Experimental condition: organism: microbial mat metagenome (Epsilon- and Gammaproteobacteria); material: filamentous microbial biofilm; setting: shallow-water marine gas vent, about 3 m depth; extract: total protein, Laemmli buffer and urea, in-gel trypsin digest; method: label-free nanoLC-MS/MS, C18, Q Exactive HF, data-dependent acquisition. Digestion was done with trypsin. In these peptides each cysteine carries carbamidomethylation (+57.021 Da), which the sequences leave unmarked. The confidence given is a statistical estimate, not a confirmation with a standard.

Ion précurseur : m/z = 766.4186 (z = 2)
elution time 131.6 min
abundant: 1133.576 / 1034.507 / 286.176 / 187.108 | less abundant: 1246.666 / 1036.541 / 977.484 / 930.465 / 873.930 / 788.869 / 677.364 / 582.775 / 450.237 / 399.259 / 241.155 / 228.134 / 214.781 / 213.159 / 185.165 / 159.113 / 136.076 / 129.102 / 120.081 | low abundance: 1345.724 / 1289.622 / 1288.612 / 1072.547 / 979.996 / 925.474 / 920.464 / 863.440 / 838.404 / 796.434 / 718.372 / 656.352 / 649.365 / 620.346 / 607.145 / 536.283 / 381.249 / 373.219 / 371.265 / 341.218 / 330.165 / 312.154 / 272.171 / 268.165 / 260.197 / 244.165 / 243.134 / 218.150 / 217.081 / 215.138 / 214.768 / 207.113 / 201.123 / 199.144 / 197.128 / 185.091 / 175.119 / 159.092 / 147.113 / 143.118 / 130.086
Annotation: 147.11 (y1), 218.15 (y2), 450.24 (y4), 620.35 (y6), 677.36 (y7), 863.44 (y8), 920.46 (y9), 977.48 (y10), 1034.51 (y11), 1133.58 (y12), 1246.67 (y13), 1345.72 (y14), 187.11 (b2), 286.18 (b3), 399.26 (b4), 129.10 (y1-H2O), 130.09 (y1-NH3), 201.12 (y2-NH3), 268.17 (b3-H2O), 381.25 (b4-H2O), 159.11 (a2), 371.27 (a4), 185.17 (internal-VI-CO), 197.13 (internal-LT-H2O), 199.14 (internal-VV), 213.16 (internal-VI), 215.14 (internal-LT), 228.13 (internal-GGL), 159.09 (imm(W))
Best hit: SVVIVGGGWGGLTMAK (confidence 99%)
Chemical formula: C69H114N18O19S | Backbone bonds with an ion: 12 of 15 | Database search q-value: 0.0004 | Precursor neutral mass: 1530.823 Da | Residues the ladder does not order: S1-V2, G11-L12, T13-M14
Likely co-fragmented peptide: LESEFEFIYTPR, 2+, precursor 765.88. Ions: 175.12 (y1), 243.13 (b2), 272.17 (y2), 330.17 (b3), 373.22 (y3), 536.28 (y4), 649.37 (y5), 796.43 (y6), 925.47 (y7), 1072.55 (y8), 1288.61 (y10)